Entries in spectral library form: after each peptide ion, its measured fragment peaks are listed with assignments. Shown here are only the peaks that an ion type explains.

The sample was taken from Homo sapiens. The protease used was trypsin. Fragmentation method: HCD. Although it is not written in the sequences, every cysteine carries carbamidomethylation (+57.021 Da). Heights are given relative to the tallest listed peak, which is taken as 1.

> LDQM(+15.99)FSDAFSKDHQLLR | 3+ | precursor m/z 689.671
moz=120.0809 | height=0.20 | id=imm F
moz=175.1193 | height=0.19 | id=y(1)
moz=201.1233 | height=0.14 | id=a(2)
moz=229.1184 | height=0.25 | id=b(2)
moz=357.1773 | height=0.22 | id=b(3)
moz=529.3450 | height=0.12 | id=y(4)
moz=572.3193 | height=0.11 | id=y(9)++
moz=607.8374 | height=0.44 | id=y(10)++
moz=613.6312 | height=0.12 | id=y(15)+++
moz=665.3472 | height=0.17 | id=y(11)++
moz=666.4045 | height=0.40 | id=y(5)
moz=708.8643 | height=0.54 | id=y(12)++
moz=781.4257 | height=0.19 | id=y(6)
moz=782.4000 | height=1.00 | id=y(13)++
moz=823.9122 | height=0.29 | id=y(14)-CH4SO++
moz=855.9158 | height=0.55 | id=y(14)++
moz=911.4338 | height=0.18 | id=y(15)-NH3++
moz=919.9470 | height=0.12 | id=y(15)++
moz=977.4587 | height=0.30 | id=y(16)++
moz=996.5584 | height=0.22 | id=y(8)
Est. probability: 99%

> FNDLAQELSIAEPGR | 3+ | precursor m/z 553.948
moz=120.0807 | height=0.35 | id=imm F
moz=165.1002 | height=0.04 | id=y(3)++
moz=173.1282 | height=0.14 | id=internal-LS-CO
moz=175.1185 | height=0.10 | id=y(1)
moz=185.1283 | height=0.04 | id=internal-LA
moz=200.1026 | height=0.05 | id=internal-AQ
moz=201.1227 | height=0.08 | id=internal-LS
moz=258.1080 | height=0.08 | id=internal-QE
moz=262.1179 | height=0.08 | id=b(2)
moz=312.1653 | height=0.16 | id=y(3)-NH3
moz=329.1921 | height=0.73 | id=y(3)
moz=343.1606 | height=0.05 | id=internal-NDL
moz=377.1447 | height=0.19 | id=b(3)
moz=414.1967 | height=0.04 | id=internal-NDLA
moz=440.2213 | height=0.08 | id=y(4)-H2O
moz=458.2339 | height=0.29 | id=y(4)
moz=462.2344 | height=0.04 | id=a(4)
moz=490.2276 | height=0.08 | id=b(4)
moz=529.2714 | height=1.00 | id=y(5)
moz=561.2652 | height=0.09 | id=b(5)
moz=642.3549 | height=0.29 | id=y(6)
moz=672.3000 | height=0.04 | id=b(6)-NH3
moz=689.3229 | height=0.08 | id=b(6)
moz=729.3871 | height=0.66 | id=y(7)
moz=801.3427 | height=0.07 | id=b(7)-NH3
moz=818.3661 | height=0.15 | id=b(7)
moz=842.4717 | height=0.08 | id=y(8)
moz=1000.4724 | height=0.06 | id=b(9)-H2O
Est. probability: 99%

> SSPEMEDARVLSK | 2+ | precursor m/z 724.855
moz=102.0550 | height=0.04 | id=imm E
moz=129.1023 | height=0.13 | id=y(1)-H2O
moz=130.0862 | height=0.08 | id=y(1)-NH3
moz=147.0761 | height=0.10 | id=a(2)
moz=147.1122 | height=0.16 | id=y(1)
moz=175.0710 | height=0.06 | id=b(2)
moz=199.1076 | height=0.19 | id=internal-PE-CO
moz=227.1022 | height=0.33 | id=internal-PE
moz=234.1444 | height=0.16 | id=y(2)
moz=254.1125 | height=0.06 | id=b(3)-H2O
moz=347.2272 | height=0.03 | id=y(3)
moz=358.1422 | height=0.06 | id=internal-PEM
moz=401.1654 | height=0.08 | id=b(4)
moz=446.2977 | height=0.03 | id=y(4)
moz=524.7734 | height=0.07 | id=y(9)++
moz=602.2107 | height=0.03 | id=internal-PEMED
moz=628.8178 | height=0.09 | id=y(11)-H2O++
moz=637.8232 | height=1.00 | id=y(11)++
moz=673.4340 | height=0.21 | id=y(6)
moz=681.3302 | height=0.08 | id=y(12)++
moz=715.8444 | height=0.04 | id=precursor-H2O++
moz=788.4653 | height=0.13 | id=y(7)
moz=917.4977 | height=0.19 | id=y(8)
moz=1048.5420 | height=0.31 | id=y(9)
moz=1177.5884 | height=0.14 | id=y(10)
moz=1215.5525 | height=0.08 | id=b(11)
moz=1274.6266 | height=0.10 | id=y(11)
Est. probability: 99%

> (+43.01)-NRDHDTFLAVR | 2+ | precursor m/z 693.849
moz=110.0718 | height=0.15 | id=imm H
moz=112.0873 | height=0.08 | id=imm R-NH3
moz=120.0813 | height=0.06 | id=imm F
moz=158.0924 | height=0.11 | id=y(1)-NH3
moz=175.1190 | height=0.71 | id=y(1)
moz=257.1606 | height=0.07 | id=y(2)-NH3
moz=314.1577 | height=0.07 | id=b(2)
moz=345.2258 | height=0.08 | id=y(3)
moz=391.6626 | height=0.07 | id=b(6)++
moz=412.1578 | height=0.09 | id=b(3)-NH3
moz=429.1842 | height=0.12 | id=b(3)
moz=456.6844 | height=0.06 | id=b(7)-NH3++
moz=465.1969 | height=0.12 | id=b(7)++
moz=479.7592 | height=0.04 | id=y(8)++
moz=521.7408 | height=0.06 | id=b(8)++
moz=605.3734 | height=0.04 | id=y(5)
moz=664.2397 | height=0.16 | id=b(5)-NH3
moz=681.2681 | height=0.15 | id=b(5)
moz=685.3341 | height=1.00 | id=precursor-NH3++
moz=706.4234 | height=0.49 | id=y(6)
moz=821.4515 | height=0.16 | id=y(7)
moz=958.5096 | height=0.18 | id=y(8)
moz=1042.4628 | height=0.06 | id=b(8)
Est. probability: 99%